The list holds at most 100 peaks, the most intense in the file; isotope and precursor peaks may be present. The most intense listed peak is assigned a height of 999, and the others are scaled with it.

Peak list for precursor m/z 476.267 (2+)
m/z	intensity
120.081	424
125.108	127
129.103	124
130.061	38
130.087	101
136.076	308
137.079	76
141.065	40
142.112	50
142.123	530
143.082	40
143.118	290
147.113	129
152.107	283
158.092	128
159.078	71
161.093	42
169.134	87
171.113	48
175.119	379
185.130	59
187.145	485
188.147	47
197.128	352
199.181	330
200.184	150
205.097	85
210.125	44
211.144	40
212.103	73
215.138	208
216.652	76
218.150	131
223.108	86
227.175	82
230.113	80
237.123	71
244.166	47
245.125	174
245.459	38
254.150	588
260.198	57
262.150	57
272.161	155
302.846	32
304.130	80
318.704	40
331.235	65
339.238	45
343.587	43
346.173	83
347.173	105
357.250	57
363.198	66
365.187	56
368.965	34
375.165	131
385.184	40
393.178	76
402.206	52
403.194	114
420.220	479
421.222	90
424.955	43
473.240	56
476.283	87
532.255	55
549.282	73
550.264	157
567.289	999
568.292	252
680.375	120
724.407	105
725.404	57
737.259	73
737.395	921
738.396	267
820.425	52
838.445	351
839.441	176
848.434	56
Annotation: y1 +R = 175.119, y2 +S = 262.150, y3 +T = 363.198, y4 +G = 420.220, y5 +F = 567.289, y6 +I = 680.375, y7 +G = 737.395, y8 +T = 838.445, b2 +LT = 215.138, b3 +G = 272.161, y1-NH3 = 158.092, y2-NH3 = 245.125, y3-NH3 = 346.173, y4-H2O = 402.206, y4-NH3 = 403.194, y5-H2O = 549.282, y5-NH3 = 550.264, y8-H2O = 820.425, b2-H2O = 197.128, b3-H2O = 254.150, a2 = 187.145, a3 = 244.166, internal TG-H2O = 141.065, internal GI-CO = 143.118, internal TG = 159.078, internal GI = 171.113, internal FG = 205.097, internal FGTS = 393.178, imm(F) = 120.081, a2 iso1 = 188.147, y4 iso1 = 421.222, y5 iso1 = 568.292, y7 iso1 = 738.396, y8 iso1 = 839.441
Match: LTGIFGTSR - 0.99
Modified residues: none
Molecular formula: C42H70N12O13
Monoisotopic mass: 950.5185 Da
Bond coverage: 8 of 8
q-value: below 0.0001
Source protein: Hydrogenase formation protein (hypE, B4F2X6)
Protein positions: 317-325
Neutral mass: 950.519 Da
Order not fixed by the main ion series: none

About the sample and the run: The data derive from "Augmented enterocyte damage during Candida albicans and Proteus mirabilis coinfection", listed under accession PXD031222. Species listed for the study: Candida albicans and Proteus mirabilis HI4320. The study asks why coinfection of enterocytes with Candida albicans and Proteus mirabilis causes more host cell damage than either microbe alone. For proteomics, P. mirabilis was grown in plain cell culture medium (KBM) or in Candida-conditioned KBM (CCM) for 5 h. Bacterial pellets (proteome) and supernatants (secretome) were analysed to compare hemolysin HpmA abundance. Experimental condition: strain: HI4320; medium: KBM cell culture medium; treatment: none (unconditioned medium); time: 5 h. Digestion protease: trypsin. The instrument in this experiment was Q Exactive HF.